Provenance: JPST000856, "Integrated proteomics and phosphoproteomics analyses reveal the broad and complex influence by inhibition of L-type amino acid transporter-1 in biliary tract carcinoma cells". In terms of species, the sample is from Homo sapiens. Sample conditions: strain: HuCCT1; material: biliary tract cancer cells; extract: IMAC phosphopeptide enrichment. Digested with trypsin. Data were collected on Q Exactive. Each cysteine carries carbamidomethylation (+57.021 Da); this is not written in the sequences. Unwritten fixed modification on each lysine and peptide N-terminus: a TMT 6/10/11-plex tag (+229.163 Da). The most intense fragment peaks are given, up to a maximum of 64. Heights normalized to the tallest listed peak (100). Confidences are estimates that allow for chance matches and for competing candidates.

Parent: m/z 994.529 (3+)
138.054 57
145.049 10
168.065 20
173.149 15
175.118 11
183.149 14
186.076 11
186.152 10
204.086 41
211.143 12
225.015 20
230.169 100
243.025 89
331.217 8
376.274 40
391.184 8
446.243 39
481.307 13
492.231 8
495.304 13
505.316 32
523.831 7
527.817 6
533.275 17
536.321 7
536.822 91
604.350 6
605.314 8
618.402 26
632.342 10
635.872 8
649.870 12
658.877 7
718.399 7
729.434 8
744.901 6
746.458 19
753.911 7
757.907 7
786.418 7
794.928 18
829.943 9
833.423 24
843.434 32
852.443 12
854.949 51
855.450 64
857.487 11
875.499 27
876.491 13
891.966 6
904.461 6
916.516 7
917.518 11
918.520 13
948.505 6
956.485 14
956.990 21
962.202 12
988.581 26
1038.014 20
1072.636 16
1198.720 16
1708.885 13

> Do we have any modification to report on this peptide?
Yes, as follows: phosphorylation on T6.

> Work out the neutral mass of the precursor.
With 1.00728 as the proton mass, (m/z − 1.00728) × 3 = 2980.565 Da.

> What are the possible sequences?
TDSVKT(+79.97)PESEGNPLLEQLEK
Reliability: 99%
Other contenders: nothing close

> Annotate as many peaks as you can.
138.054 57 unassigned
145.049 10 unassigned
168.065 20 unassigned
173.149 15 unassigned
175.118 11 unassigned
183.149 14 unassigned
186.076 11 unassigned
186.152 10 unassigned
204.086 41 unassigned
211.143 12 unassigned
225.015 20 unassigned
230.169 100 whole tag
243.025 89 unassigned
331.217 8 b1
376.274 40 y1
391.184 8 unassigned
446.243 39 b2
481.307 13 unassigned
492.231 8 unassigned
495.304 13 b5 2+
505.316 32 y2
523.831 7 unassigned
527.817 6 unassigned
533.275 17 b3
536.321 7 unassigned
536.822 91 b6-H3PO4 2+
604.350 6 a4
605.314 8 unassigned
618.402 26 y3
632.342 10 b4
635.872 8 unassigned
649.870 12 b8-H3PO4 2+
658.877 7 unassigned
718.399 7 unassigned
729.434 8 y4-NH3
744.901 6 unassigned
746.458 19 y4
753.911 7 unassigned
757.907 7 b10-H3PO4 2+
786.418 7 b11-H3PO4 2+
794.928 18 unassigned
829.943 9 unassigned
833.423 24 unassigned
843.434 32 b12-H3PO4 2+
852.443 12 unassigned
854.949 51 unassigned
855.450 64 unassigned
857.487 11 y5-H2O
875.499 27 y5
876.491 13 unassigned
891.966 6 b13-H3PO4 2+
904.461 6 unassigned
916.516 7 unassigned
917.518 11 unassigned
918.520 13 unassigned
948.505 6 b14-H3PO4 2+
956.485 14 unassigned
956.990 21 unassigned
962.202 12 unassigned
988.581 26 y6
1038.014 20 unassigned
1072.636 16 b6-H3PO4
1198.720 16 y8
1708.885 13 unassigned

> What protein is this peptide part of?
Jun dimerization protein 2 (JDP2, Q8WYK2), residues 143 to 162.

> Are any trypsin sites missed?
Cleavage did not occur after K5; the total is 1.

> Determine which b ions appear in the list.
b1, b2, b3, b4 and b5.

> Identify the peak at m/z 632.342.
Ion: b4. m/z: 632.342. Corresponds to the first 4 residues (TDSV), charge 1+.